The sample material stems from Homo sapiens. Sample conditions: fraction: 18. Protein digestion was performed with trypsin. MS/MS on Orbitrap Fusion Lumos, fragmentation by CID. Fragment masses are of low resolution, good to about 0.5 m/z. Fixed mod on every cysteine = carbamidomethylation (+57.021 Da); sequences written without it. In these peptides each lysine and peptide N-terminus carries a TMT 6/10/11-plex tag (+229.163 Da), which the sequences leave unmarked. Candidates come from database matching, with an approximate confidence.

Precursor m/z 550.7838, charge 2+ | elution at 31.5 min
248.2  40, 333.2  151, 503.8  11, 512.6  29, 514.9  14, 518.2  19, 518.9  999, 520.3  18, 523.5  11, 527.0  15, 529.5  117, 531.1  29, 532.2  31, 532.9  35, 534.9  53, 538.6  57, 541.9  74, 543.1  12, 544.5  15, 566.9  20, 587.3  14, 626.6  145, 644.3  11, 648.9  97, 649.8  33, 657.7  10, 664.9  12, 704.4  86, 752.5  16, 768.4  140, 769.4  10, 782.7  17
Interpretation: YLM[Oxidation]DTGR (low)
Assigned peaks: 333.2 y3; 541.9 p-18^2; 768.4 b4; 769.4 b4 13C